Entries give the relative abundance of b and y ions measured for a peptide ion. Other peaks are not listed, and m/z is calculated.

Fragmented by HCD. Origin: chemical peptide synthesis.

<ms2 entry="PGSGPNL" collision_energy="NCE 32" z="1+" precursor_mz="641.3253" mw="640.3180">
<masses>155.081 242.114 246.145 299.135 343.198 400.219 487.251 510.231 544.273</masses>
<heights>16 18 13 27 100 34 16 39 18</heights>
<label>"b2+" "b3+" "y2+" "b4+" "y3+" "y4+" "y5+" "b6+" "y6+"</label>
</ms2>

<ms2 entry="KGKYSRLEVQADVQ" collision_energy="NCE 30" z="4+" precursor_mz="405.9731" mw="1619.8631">
<masses>147.076 186.124 246.145 314.219 321.519 354.542 397.228 417.253 420.907 477.282 481.775 531.309 564.314 595.338 630.857 688.370 720.415 962.542 1061.610</masses>
<heights>65 4 5 5 1 8 15 2 2 7 27 55 2 71 33 100 1 4 5</heights>
<label>"y1+" "b2+" "y2+" "b3+" "b8+++" "b9+++" "b10+++" "b7++" "b11+++" "b4+" "b8++" "b9++" "b5+" "b10++" "b11++" "b12++" "b6+" "b8+" "b9+"</label>
</ms2>

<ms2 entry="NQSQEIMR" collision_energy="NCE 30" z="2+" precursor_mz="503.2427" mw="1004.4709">
<masses>175.119 243.109 306.159 330.141 419.243 446.221 548.286 676.345 763.377 891.435</masses>
<heights>50 34 26 6 18 5 25 31 100 4</heights>
<label>"y1+" "b2+" "y2+" "b3+" "y3+" "y7++" "y4+" "y5+" "y6+" "y7+"</label>
</ms2>

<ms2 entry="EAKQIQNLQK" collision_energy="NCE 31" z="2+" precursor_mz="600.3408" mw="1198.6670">
<masses>147.113 201.087 275.171 329.182 388.255 457.241 463.259 500.301 502.298 535.819 570.325 630.357 698.383 743.441 812.426 871.500 925.510 999.595 1053.569</masses>
<heights>44 4 33 12 17 30 6 100 29 52 12 55 5 85 9 83 11 16 10</heights>
<label>"y1+" "b2+" "y2+" "b3+" "y3+" "b4+" "b8++" "y8++" "y4+" "y9++" "b5+" "y5+" "b6+" "y6+" "b7+" "y7+" "b8+" "y8+" "b9+"</label>
</ms2>

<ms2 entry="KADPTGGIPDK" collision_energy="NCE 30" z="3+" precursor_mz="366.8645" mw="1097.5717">
<masses>147.113 180.100 200.139 262.140 315.166 359.193 412.219 472.277 513.267 529.298 570.288 586.320 627.310</masses>
<heights>25 10 4 30 46 100 6 3 2 3 2 19 21</heights>
<label>"y1+" "y3++" "b2+" "y2+" "b3+" "y3+" "b4+" "y4+" "b5+" "y5+" "b6+" "y6+" "b7+"</label>
</ms2>

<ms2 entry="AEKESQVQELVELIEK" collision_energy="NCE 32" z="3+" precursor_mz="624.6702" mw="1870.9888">
<masses>147.113 201.087 276.155 329.182 337.161 365.721 386.695 389.239 422.263 450.725 458.225 502.324 515.246 545.257 550.814 571.788 631.366 673.315 730.435 772.384 836.462 843.519 900.442 900.983 972.561 1029.485 1100.620 1142.569 1199.688</masses>
<heights>18 22 32 6 14 4 10 29 2 10 14 36 16 9 2 3 74 77 100 39 8 63 10 2 82 22 26 5 4</heights>
<label>"y1+" "b2+" "y2+" "b3+" "b6++" "y6++" "b7++" "y3+" "y7++" "b8++" "b4+" "y4+" "b9++" "b5+" "y9++" "b10++" "y5+" "b6+" "y6+" "b7+" "y14++" "y7+" "b8+" "y15++" "y8+" "b9+" "y9+" "b10+" "y10+"</label>
</ms2>

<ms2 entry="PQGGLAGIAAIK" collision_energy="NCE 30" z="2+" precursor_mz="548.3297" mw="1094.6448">
<masses>147.113 226.119 260.197 283.140 331.234 340.162 402.271 453.246 499.803 515.355 524.283 572.377 581.304 643.414 694.388 756.498 765.425 813.519 836.462 870.541 949.547 998.599</masses>
<heights>25 100 17 13 12 8 17 8 10 3 6 22 5 22 6 4 6 9 11 79 2 14</heights>
<label>"y1+" "b2+" "y2+" "b3+" "y3+" "b4+" "y4+" "b5+" "y11++" "y5+" "b6+" "y6+" "b7+" "y7+" "b8+" "y8+" "b9+" "y9+" "b10+" "y10+" "b11+" "y11+"</label>
</ms2>

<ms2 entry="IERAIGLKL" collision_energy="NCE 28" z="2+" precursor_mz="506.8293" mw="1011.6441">
<masses>132.102 243.134 260.197 385.766 399.235 430.302 441.282 450.287 470.272 583.356 640.378 753.462 881.557 899.567</masses>
<heights>4 2 19 3 2 3 10 30 2 10 16 100 6 3</heights>
<label>"y1+" "b2+" "y2+" "y7++" "b3+" "y4+" "b8++" "y8++" "b4+" "b5+" "b6+" "b7+" "b8+" "y8+"</label>
</ms2>

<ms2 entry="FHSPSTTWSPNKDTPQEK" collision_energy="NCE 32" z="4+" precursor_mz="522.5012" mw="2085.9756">
<masses>147.113 251.137 276.155 285.135 352.849 372.167 423.222 480.243 501.267 528.770 556.251 572.286 602.314 647.310 657.299 665.325 715.849 717.341 758.347 766.373 845.436 959.479 1056.532 1143.564</masses>
<heights>36 8 13 48 4 30 4 9 41 100 17 89 22 7 17 48 17 26 11 3 22 9 11 5</heights>
<label>"y1+" "y4++" "y2+" "b2+" "y9+++" "b3+" "y7++" "y8++" "y4+" "y9++" "b5+" "y10++" "y5+" "y17+++" "b6+" "y11++" "y12++" "y6+" "b7+" "y13++" "y7+" "y8+" "y9+" "y10+"</label>
</ms2>

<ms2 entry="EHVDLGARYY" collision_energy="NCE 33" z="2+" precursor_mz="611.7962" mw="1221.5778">
<masses>182.081 267.109 345.145 366.177 439.728 481.204 501.246 521.259 547.275 572.283 594.288 629.304 742.388 857.415 956.484</masses>
<heights>4 92 3 26 2 8 4 2 27 7 8 50 70 100 90</heights>
<label>"y1+" "b2+" "y2+" "b3+" "b8++" "b4+" "y3+" "b9++" "y9++" "y4+" "b5+" "y5+" "y6+" "y7+" "y8+"</label>
</ms2>

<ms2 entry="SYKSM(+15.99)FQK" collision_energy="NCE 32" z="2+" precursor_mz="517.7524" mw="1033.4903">
<masses>147.113 251.103 275.171 392.705 422.240 474.236 656.307 784.402</masses>
<heights>35 27 19 67 30 16 100 98</heights>
<label>"y1+" "b2+" "y2+" "y6++" "y3+" "y7++" "y5+" "y6+"</label>
</ms2>